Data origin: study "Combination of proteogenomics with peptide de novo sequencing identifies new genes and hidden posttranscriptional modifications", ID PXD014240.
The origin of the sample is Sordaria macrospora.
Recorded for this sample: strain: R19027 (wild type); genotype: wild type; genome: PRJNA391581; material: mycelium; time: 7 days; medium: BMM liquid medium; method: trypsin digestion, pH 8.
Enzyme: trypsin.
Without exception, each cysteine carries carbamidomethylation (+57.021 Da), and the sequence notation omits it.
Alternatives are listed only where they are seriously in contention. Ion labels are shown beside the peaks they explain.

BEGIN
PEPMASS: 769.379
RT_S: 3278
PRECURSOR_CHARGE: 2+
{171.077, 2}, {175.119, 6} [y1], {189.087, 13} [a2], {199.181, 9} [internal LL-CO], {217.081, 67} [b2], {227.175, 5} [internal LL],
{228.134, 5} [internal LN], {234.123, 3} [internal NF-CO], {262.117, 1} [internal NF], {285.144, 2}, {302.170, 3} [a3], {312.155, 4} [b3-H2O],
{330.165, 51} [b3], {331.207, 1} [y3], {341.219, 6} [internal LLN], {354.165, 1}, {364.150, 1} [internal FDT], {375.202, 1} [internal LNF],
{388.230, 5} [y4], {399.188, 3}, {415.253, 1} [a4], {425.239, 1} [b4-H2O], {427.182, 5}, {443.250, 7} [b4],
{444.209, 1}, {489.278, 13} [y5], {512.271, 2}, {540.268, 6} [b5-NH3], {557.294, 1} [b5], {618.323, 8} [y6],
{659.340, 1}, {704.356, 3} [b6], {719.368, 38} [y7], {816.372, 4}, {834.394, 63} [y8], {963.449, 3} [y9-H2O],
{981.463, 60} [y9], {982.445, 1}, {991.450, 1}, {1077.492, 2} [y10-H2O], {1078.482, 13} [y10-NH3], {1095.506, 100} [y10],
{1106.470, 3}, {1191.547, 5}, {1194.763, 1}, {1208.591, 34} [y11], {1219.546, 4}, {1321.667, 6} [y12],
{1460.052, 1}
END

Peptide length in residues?
It contains 14 residues.

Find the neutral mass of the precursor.
Subtract 1.00728 from the m/z and multiply the result by 2: 1536.743 Da.

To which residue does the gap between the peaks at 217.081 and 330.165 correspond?
The match is leucine or isoleucine (L/I): gap 113.084, residue mass 113.084.

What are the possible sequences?
* SELLNFDTETGGVR	99%

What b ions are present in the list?
b2, b3, b4, b5 and b6.

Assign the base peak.
Ion: y10. m/z: 1095.506. Corresponds to the last 10 residues (NFDTETGGVR), charge 1+.

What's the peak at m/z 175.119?
At m/z 175.119 the ion is y1, which denotes the last residue (R), charge 1+.